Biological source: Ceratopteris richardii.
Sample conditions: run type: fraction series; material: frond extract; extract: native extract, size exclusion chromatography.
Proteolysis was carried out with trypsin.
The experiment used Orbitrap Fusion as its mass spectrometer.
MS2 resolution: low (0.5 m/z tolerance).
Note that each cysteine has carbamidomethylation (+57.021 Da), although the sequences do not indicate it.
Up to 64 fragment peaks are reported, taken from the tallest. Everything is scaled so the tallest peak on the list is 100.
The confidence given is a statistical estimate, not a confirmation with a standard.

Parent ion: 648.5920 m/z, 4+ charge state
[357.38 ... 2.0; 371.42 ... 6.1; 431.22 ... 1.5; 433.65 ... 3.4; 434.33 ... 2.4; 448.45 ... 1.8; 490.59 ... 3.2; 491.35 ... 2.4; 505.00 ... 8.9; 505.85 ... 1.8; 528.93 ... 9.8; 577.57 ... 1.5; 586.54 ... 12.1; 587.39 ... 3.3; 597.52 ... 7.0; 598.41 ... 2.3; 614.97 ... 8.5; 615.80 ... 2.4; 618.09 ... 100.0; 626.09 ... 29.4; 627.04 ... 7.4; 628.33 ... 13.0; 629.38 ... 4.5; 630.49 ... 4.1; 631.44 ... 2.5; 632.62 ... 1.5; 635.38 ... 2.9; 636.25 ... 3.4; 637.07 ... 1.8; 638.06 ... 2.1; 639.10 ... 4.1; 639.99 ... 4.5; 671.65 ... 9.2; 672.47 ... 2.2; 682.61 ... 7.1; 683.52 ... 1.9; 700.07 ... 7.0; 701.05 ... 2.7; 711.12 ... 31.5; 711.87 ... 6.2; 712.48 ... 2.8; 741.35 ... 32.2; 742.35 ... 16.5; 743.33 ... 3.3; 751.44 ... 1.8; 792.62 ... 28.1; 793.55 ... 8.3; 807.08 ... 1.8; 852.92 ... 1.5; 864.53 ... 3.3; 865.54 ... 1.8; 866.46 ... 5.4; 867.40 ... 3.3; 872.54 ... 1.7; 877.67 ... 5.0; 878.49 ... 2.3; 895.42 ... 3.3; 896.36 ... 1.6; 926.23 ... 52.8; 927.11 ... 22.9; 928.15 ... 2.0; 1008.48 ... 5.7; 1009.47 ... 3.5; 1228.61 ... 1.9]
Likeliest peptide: HFQTNIPGIYGIGDVIPGPM(+15.99)LAHK
ID confidence: 98%
PTMs: oxidation on M20
Formula: C119H183N31O32S
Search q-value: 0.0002
Precursor neutral mass: 2590.339 Da
Ion assignments: 505.00 -> b9^2+ | 528.93 -> y15^3+ | 586.54 -> b10^2+ | 614.97 -> b11^2+ | 618.09 -> y18^3+ | 626.09 -> y12^2+ | 628.33 -> b5 | 629.38 -> b5 isotope | 671.65 -> b12^2+ | 682.61 -> y13^2+ | 700.07 -> b13^2+ | 711.12 -> y14^2+ | 712.48 -> y6 | 741.35 -> b6 | 742.35 -> b6 isotope | 792.62 -> y15^2+ | 866.46 -> y8 | 877.67 -> y17^2+ | 895.42 -> b8 | 896.36 -> b8 isotope | 926.23 -> y18^2+ | 1008.48 -> b9 | 1009.47 -> b9 isotope | 1228.61 -> b11